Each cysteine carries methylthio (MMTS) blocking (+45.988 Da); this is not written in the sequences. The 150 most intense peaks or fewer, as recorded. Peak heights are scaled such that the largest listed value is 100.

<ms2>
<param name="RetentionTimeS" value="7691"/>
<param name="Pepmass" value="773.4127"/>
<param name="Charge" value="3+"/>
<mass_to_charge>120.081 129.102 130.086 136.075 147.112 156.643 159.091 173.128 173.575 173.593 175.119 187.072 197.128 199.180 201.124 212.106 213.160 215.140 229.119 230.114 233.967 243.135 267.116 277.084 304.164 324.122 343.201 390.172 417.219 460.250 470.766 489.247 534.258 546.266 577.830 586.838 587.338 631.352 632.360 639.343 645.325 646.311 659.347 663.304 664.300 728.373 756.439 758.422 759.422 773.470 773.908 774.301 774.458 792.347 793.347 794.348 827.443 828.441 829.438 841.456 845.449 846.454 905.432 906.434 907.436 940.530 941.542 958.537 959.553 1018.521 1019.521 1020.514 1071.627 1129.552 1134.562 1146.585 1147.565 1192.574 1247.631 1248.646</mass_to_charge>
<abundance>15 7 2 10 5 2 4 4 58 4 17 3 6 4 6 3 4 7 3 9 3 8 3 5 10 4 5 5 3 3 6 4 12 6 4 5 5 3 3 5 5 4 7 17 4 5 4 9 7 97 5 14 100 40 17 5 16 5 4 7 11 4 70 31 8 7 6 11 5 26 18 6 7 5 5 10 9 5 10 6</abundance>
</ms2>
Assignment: LGVM(+15.99)ELVSLLTQIIEETEER, almost certain
PTMs: oxidation on M4
Formula: C100H172N24O36S
Calculated monoisotopic mass: 2317.2087 Da
Cleavages seen: 15 of 19
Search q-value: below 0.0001
Neutral mass: 2317.216 Da
Explained peaks:
  175.119 y_1
  212.106 internal TQ-H2O
  215.140 internal LT
  230.114 internal TQ
  243.135 internal EL
  304.164 y_2
  343.201 internal LTQ
  390.172 internal M(+15.99)EL
  417.219 b_4
  489.247 internal VM(+15.99)EL
  534.258 y_4
  546.266 b_5
  631.352 a_6
  659.347 b_6
  663.304 y_5
  758.422 b_7
  759.422 b_7 isotope
  792.347 y_6
  793.347 y_6 isotope
  794.348 y_6 2nd isotope
  827.443 b_8-H2O
  828.441 b_8-H2O isotope
  829.438 b_8-H2O 2nd isotope
  845.449 b_8
  846.454 b_8 isotope
  905.432 y_7
  906.434 y_7 isotope
  907.436 y_7 2nd isotope
  940.530 b_9-H2O
  941.542 b_9-H2O isotope
  958.537 b_9
  1018.521 y_8
  1019.521 y_8 isotope
  1071.627 b_10
  1129.552 y_9-NH3
  1146.585 y_9
  1247.631 y_10

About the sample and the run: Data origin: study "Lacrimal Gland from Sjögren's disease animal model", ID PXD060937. Source species: Mus musculus. The study compares the lacrimal gland proteome of a mouse model of Sjögren's disease and aqueous-deficient dry eye with wild-type control mice. Lacrimal glands from 38-week-old male NOD-derived NOR/LtJ mice and age- and sex-matched BALB/c controls were analysed by label-free quantitative proteomics. enzyme=trypsin. Fragmentation was carried out by HCD, with Orbitrap Fusion ETD as the instrument.